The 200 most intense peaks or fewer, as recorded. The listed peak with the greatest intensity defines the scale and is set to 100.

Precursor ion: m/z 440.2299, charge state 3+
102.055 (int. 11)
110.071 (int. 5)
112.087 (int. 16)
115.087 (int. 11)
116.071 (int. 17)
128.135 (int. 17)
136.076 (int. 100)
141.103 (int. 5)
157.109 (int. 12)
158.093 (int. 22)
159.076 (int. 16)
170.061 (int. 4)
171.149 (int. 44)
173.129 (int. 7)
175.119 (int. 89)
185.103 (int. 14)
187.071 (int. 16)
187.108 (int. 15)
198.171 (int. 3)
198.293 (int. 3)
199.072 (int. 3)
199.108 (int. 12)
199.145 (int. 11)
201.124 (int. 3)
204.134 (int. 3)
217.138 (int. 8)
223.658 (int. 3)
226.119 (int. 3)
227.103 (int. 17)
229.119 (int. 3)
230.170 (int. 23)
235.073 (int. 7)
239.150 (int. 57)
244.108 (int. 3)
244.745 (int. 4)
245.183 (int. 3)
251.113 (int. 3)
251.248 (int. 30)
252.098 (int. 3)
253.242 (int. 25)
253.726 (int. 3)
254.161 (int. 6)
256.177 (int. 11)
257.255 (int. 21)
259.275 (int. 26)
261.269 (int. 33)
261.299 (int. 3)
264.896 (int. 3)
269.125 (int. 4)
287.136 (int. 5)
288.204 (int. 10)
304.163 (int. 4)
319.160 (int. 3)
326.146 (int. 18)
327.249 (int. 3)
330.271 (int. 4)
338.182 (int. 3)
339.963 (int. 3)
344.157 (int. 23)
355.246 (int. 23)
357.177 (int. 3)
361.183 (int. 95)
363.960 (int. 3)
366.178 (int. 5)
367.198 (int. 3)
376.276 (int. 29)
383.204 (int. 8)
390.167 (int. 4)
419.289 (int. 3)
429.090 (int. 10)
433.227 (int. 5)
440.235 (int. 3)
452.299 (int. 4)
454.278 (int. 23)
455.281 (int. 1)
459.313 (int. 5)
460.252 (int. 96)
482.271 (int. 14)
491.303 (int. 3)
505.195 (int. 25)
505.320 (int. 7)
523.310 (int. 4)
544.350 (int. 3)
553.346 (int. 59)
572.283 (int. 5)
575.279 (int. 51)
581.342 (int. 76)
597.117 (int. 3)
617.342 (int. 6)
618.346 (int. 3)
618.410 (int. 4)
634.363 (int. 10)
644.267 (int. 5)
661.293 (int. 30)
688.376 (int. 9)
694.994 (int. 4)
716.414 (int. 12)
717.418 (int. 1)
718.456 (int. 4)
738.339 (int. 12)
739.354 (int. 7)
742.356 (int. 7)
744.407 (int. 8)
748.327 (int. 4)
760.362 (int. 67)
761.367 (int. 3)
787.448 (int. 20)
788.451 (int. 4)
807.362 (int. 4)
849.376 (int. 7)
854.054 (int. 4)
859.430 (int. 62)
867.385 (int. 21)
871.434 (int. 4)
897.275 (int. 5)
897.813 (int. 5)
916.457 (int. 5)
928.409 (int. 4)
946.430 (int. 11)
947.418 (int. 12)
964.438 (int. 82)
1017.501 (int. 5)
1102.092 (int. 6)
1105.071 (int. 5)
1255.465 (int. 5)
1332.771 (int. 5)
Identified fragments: 175.119 [y1], 304.163 [y2], 361.183 [y3], 460.252 [y4], 575.279 [y5], 738.339 [y6], 867.385 [y7], 964.438 [y8], 199.145 [b2], 355.246 [b3], 452.299 [b4], 581.342 [b5], 744.407 [b6], 859.430 [b7], 157.109 [y1-H2O], 158.093 [y1-NH3], 287.136 [y2-NH3], 344.157 [y3-NH3], 849.376 [y7-H2O], 946.430 [y8-H2O], 947.418 [y8-NH3], 171.149 [a2], 327.249 [a3], 553.346 [a5], 716.414 [a6], 159.076 [GE-CO internal], 187.071 [GE internal], 199.108 [PE-CO internal], 227.103 [PE internal], 254.161 [RP internal], 256.177 [VR internal], 383.204 [RPE internal], 390.167 [PEY internal], 482.271 [VRPE internal], 505.195 [PEYD internal], 102.055 [imm. E], 112.087 [imm. R-NH3], 136.076 [imm. Y], 128.135 [reporter], 717.418 [a6 isotope]
Interpretation: VVRPEYDVGER
Match confidence: 99%
Other candidates: none in contention
Modified residues: none | Elemental formula: C57H91N17O19 | Mass error: +0.1 ppm | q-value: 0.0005 | Protein's organism: Mytilus galloprovincialis | Residues whose order the peaks leave open: none

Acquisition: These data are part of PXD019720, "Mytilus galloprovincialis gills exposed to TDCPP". The origin of the sample is Mytilus galloprovincialis. The enzyme used for digestion was trypsin. Data were collected on LTQ Orbitrap Elite.